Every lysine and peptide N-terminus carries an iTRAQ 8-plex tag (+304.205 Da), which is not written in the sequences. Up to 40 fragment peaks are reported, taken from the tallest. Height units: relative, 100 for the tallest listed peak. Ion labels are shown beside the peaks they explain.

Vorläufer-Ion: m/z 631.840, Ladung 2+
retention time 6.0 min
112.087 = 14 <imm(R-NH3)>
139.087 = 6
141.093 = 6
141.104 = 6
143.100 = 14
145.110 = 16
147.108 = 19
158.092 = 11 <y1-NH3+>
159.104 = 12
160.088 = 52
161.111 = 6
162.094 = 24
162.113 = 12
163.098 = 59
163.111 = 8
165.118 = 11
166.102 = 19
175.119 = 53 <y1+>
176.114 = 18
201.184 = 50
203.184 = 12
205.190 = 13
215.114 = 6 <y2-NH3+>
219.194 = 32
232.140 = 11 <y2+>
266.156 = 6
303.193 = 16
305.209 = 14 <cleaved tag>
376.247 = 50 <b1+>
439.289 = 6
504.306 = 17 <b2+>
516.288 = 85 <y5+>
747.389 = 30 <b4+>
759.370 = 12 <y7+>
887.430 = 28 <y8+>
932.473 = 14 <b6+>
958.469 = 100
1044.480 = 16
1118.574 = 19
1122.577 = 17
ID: AQQDGQVGR - 99%
PTMs: only the fixed ones | Explained intensity: 38% | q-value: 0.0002 | Observed mass: 1261.665 Da | Order not shown by the fragments: Q3-D4, G5-Q6

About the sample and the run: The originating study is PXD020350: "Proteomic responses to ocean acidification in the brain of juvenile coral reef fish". The sample was taken from Acanthochromis polyacanthus. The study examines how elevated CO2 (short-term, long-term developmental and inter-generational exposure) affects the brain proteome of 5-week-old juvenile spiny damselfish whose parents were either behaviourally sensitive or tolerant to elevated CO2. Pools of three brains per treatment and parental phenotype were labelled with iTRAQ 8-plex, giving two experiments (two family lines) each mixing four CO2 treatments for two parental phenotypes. The sample: material: whole brain; time: juvenile, 5 weeks old; extract: protein, tryptic peptides, SCX fractionated; mixed channels: control and elevated CO2 (short-term, long-term, inter-generational) for sensitive and tolerant parental phenotypes. Digest: trypsin. Acquired on Q Exactive HF.